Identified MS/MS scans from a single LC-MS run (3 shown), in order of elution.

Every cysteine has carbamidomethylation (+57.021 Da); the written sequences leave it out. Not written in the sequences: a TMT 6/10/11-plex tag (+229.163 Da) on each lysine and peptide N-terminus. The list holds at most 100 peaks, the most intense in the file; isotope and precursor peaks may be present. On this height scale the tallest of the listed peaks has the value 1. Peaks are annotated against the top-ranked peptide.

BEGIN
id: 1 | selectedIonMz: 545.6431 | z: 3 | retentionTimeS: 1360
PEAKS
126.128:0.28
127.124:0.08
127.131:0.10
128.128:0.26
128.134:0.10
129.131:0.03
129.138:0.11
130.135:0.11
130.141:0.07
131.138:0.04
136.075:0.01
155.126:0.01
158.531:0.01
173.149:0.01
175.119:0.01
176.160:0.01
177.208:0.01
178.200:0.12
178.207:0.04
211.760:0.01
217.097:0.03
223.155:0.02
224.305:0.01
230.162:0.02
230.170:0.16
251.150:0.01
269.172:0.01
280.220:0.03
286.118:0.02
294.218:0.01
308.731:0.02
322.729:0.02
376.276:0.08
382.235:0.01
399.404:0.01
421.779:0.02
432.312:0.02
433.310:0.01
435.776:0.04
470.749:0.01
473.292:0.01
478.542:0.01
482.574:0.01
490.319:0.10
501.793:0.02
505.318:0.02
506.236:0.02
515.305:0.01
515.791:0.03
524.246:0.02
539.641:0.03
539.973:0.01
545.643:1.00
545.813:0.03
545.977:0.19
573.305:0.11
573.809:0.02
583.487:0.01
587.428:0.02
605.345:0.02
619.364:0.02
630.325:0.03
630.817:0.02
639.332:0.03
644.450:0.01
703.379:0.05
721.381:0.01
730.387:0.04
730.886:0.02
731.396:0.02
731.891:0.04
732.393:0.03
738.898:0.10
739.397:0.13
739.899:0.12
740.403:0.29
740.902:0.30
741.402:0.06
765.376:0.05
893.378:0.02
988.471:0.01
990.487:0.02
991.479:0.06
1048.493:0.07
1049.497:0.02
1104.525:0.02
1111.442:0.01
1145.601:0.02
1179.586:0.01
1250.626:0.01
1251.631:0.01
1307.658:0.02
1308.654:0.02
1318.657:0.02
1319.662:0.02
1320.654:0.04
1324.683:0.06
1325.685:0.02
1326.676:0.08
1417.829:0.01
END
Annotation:
376.276  y1 +K
490.319  y2 +N
605.345  y3 +D
765.376  y4 +C
991.479  y6 +PE
1048.493  y7 +G
587.428  b1 +K
294.218  b1²⁺
644.450  b2 +G
322.729  b2²⁺
435.776  b4²⁺ +PE
515.791  b5²⁺ +C
1145.601  b6 +D
573.305  b6²⁺
630.325  b7²⁺ +N
473.292  y2-NH3
539.641  prec-H2O³⁺
545.643  prec³⁺
230.170  tag ion
126.128  reporter ion
127.124  reporter ion
127.131  reporter ion
128.128  reporter ion
128.134  reporter ion
129.131  reporter ion
129.138  reporter ion
130.135  reporter ion
130.141  reporter ion
131.138  reporter ion
539.973  prec-H2O³⁺ iso1
545.977  prec³⁺ iso1
573.809  b6²⁺ iso1
1049.497  y7 iso1
Likeliest peptide: KGPECDNK
Certainty: confident
Molecular formula: C61[13C]12H122N15[15N]3O21S; Monoisotopic mass: 1633.9066 Da; Protein: Solute carrier organic anion transporter family member 1A1 (Slco1a1, Q9QXZ6); Protein's organism: Mus musculus

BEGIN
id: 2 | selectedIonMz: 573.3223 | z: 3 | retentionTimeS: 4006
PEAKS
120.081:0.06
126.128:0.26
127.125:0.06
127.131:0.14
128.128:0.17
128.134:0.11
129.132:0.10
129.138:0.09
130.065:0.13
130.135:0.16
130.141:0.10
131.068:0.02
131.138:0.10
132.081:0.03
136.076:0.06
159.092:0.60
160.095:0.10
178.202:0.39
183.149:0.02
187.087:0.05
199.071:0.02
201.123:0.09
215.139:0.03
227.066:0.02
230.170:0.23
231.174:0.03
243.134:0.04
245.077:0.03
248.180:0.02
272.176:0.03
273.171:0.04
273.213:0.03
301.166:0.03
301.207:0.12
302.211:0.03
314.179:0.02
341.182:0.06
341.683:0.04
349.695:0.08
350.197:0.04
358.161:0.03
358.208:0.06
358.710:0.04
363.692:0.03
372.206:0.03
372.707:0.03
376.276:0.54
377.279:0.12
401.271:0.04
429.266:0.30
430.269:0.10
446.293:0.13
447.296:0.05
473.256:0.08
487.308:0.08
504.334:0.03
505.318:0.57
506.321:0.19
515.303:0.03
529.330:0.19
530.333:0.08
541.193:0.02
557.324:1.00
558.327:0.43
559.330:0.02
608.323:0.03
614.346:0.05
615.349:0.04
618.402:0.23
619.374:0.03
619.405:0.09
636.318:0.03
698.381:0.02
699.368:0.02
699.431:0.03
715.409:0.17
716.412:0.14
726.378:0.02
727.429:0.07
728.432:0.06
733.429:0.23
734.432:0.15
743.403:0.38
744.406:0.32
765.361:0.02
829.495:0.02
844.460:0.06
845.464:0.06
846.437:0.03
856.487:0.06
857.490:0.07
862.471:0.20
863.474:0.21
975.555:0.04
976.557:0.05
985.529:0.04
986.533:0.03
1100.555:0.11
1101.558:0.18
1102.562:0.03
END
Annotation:
376.276  y1 +K
505.318  y2 +E
618.402  y3 +L
733.429  y4 +D
862.471  y5 +E
975.555  y6 +L
473.256  y9³⁺ +QQW
301.207  b1 +A
429.266  b2 +Q
557.324  b3 +Q
743.403  b4 +W
856.487  b5 +L
985.529  b6 +E
1100.555  b7 +D
487.308  y2-H2O
844.460  y5-H2O
726.378  b4-NH3
273.213  a1
401.271  a2
529.330  a3
715.409  a4
215.139  int(LE-CO)
227.066  int(ED-H2O)
243.134  int(LE)
245.077  int(ED)
358.161  int(LED)
159.092  imm W
230.170  tag ion
126.128  reporter ion
127.125  reporter ion
127.131  reporter ion
128.128  reporter ion
128.134  reporter ion
129.132  reporter ion
129.138  reporter ion
130.135  reporter ion
130.141  reporter ion
131.138  reporter ion
160.095  imm W iso1
231.174  tag ion iso1
302.211  b1 iso1
377.279  y1 iso1
430.269  b2 iso1
506.321  y2 iso1
530.333  a3 iso1
558.327  b3 iso1
559.330  b3 iso2
619.405  y3 iso1
716.412  a4 iso1
734.432  y4 iso1
744.406  b4 iso1
845.464  y5-H2O iso1
857.490  b5 iso1
863.474  y5 iso1
986.533  b6 iso1
Likeliest peptide: AQQWLEDLEK
Certainty: confident
Molecular formula: C72[13C]8H126N16[15N]2O23; Monoisotopic mass: 1716.9452 Da; Protein: Ras-related protein Rab-17 (Rab17, P35292); Protein's organism: Mus musculus

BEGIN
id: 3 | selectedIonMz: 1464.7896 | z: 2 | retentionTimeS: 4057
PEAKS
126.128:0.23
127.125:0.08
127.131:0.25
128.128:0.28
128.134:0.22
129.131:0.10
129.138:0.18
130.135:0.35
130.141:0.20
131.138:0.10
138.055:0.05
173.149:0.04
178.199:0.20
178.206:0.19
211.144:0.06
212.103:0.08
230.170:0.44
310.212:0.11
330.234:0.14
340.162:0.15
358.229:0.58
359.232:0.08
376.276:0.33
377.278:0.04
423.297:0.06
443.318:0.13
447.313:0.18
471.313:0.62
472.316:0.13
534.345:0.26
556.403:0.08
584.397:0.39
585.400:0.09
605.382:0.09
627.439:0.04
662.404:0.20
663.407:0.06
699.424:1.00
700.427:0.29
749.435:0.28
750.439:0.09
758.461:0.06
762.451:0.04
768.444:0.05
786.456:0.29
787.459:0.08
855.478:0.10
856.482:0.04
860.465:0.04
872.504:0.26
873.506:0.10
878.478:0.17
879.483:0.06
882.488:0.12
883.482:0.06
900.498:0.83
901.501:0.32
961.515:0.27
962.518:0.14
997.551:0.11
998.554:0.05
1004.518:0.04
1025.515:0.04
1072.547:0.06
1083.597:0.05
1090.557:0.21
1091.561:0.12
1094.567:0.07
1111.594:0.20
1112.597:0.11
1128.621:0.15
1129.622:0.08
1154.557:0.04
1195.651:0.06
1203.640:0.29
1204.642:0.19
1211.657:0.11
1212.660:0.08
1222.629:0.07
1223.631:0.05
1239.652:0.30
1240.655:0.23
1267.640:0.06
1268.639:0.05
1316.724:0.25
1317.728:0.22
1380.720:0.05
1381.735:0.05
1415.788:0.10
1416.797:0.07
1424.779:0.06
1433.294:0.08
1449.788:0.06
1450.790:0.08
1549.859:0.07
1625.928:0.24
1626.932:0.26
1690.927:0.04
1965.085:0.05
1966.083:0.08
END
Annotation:
376.276  y1 +K
447.313  y2 +A
534.345  y3 +S
605.382  y4 +A
662.404  y5 +G
749.435  y6 +S
878.478  y7 +E
1025.515  y8 +M(+15.99)
1154.557  y9 +E
1267.640  y10 +L
1380.720  y11 +I
358.229  b1 +Q
471.313  b2 +L
584.397  b3 +I
699.424  b4 +D
786.456  b5 +S
900.498  b6 +N
997.551  b7 +P
1111.594  b8 +N
1239.652  b9 +Q
1449.788  b11 +PL
860.465  y7-H2O
961.515  y8-CH4SO
1090.557  y9-CH4SO
1203.640  y10-CH4SO
1316.724  y11-CH4SO
1415.788  y12-CH4SO
1625.928  y14-CH4SO
1965.085  y17-CH4SO
768.444  b5-H2O
882.488  b6-H2O
1094.567  b8-NH3
1222.629  b9-NH3
330.234  a1
443.318  a2
556.403  a3
758.461  a5
872.504  a6
1083.597  a8
1211.657  a9
211.144  int(PL)
212.103  int(NP)
310.212  int(PLV)
340.162  int(PNQ)
423.297  int(PLVI)
230.170  tag ion
126.128  reporter ion
127.125  reporter ion
127.131  reporter ion
128.128  reporter ion
128.134  reporter ion
129.131  reporter ion
129.138  reporter ion
130.135  reporter ion
130.141  reporter ion
131.138  reporter ion
359.232  b1 iso1
377.278  y1 iso1
472.316  b2 iso1
585.400  b3 iso1
663.407  y5 iso1
700.427  b4 iso1
750.439  y6 iso1
787.459  b5 iso1
873.506  a6 iso1
879.483  y7 iso1
901.501  b6 iso1
962.518  y8-CH4SO iso1
998.554  b7 iso1
1091.561  y9-CH4SO iso1
1112.597  b8 iso1
1204.642  y10-CH4SO iso1
1212.660  a9 iso1
1223.631  b9-NH3 iso1
1240.655  b9 iso1
1268.639  y10 iso1
1317.728  y11-CH4SO iso1
1381.735  y11 iso1
1416.797  y12-CH4SO iso1
1450.790  b11 iso1
1626.932  y14-CH4SO iso1
1966.083  y17-CH4SO iso1
Likeliest peptide: QLIDSNPNQPLVILEM(+15.99)ESGASAK
Certainty: confident
Molecular formula: C121[13C]8H216N30[15N]2O42S; Monoisotopic mass: 2927.5680 Da; Protein: Alanine--tRNA ligase, cytoplasmic (Aars1, Q8BGQ7); Protein's organism: Mus musculus

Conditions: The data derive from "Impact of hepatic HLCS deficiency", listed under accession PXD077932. In terms of species, the sample is from Mus musculus. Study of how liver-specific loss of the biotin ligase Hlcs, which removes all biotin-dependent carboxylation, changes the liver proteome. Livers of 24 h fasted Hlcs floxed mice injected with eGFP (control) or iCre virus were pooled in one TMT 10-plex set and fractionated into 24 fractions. The protease used was trypsin. The instrument in this experiment was Orbitrap Fusion Lumos; ions were fragmented by HCD.